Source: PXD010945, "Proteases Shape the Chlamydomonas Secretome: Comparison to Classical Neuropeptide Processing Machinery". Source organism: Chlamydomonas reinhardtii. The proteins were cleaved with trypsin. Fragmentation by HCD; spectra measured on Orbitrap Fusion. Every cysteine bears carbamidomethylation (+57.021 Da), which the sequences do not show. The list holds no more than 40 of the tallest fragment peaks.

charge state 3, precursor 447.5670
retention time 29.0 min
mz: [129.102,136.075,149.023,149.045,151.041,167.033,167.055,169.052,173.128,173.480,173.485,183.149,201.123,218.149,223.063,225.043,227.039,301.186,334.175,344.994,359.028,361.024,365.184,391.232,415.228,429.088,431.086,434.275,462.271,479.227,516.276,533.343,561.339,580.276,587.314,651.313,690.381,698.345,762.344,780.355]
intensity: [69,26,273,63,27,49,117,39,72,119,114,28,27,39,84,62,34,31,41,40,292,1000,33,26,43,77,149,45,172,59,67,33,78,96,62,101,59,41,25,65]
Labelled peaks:
- 218.149: y2
- 365.184: y3
- 479.227: y4
- 580.276: y5
- 651.313: y6
- 780.355: y7
- 391.232: b3
- 462.271: b4
- 561.339: b5
- 690.381: b6
- 129.102: y1-H2O
- 201.123: y2-NH3
- 301.186: y3-CH4SO
- 415.228: y4-CH4SO
- 516.276: y5-CH4SO
- 587.314: y6-CH4SO
- 762.344: y7-H2O
- 434.275: a4
- 533.343: a5
- 334.175: internal VYA
- 136.075: immonium Y
Leading candidate: KVYAVEATNM[+15.9949]AK
Estimated probability: 0.99
PTMs: oxidation on M10; Chemical formula: C58H97N15O19S; Monoisotopic mass: 1339.6806 Da; Error: -1.1 ppm; Explained intensity: 31%; Bond coverage: 8 of 11; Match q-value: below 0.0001; Observed mass: 1339.679 Da; Residues the ladder does not order: K1-Y3, A11-K12